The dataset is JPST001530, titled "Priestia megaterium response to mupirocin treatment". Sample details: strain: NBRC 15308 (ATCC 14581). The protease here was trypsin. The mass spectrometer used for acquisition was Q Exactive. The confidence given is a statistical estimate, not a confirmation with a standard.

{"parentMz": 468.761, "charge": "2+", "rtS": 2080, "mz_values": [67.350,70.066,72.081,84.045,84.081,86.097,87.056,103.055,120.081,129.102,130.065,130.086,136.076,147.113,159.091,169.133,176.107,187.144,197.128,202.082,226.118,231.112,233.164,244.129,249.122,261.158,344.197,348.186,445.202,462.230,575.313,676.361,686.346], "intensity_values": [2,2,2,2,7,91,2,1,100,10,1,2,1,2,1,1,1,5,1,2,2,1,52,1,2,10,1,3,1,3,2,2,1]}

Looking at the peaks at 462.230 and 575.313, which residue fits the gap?
Subtraction gives 113.083, which matches the residue mass of leucine or isoleucine (L/I) (113.084).

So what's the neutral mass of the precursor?
935.507 Da. Working: subtract the proton mass 1.00728 from the m/z, then multiply by 2.

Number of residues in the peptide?
Its length is 8 residues.

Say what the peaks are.
mz,ion
147.113,y(1) +K
348.186,y(3) +SN
462.230,y(4) +N
575.313,y(5) +L
261.158,b(2) +LF
676.361,b(6)
129.102,y(1)-H2O
130.086,y(1)-NH3
244.129,y(2)-NH3
445.202,y(4)-NH3
344.197,b(3)-H2O
233.164,a(2)
202.082,int(NS)
231.112,int(FT-H2O)
249.122,int(FT)
84.081,imm. K-NH3
86.097,imm. L/I
87.056,imm. N
120.081,imm. F

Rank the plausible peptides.
LFTLNSNK
ID confidence: 0.99
Competing matches: none in contention

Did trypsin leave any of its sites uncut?
Missed cleavages: none.

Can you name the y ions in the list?
y1, y3, y4 and y5.

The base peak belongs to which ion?
Identity of m/z 120.081: imm. F - the immonium ion of phenylalanine.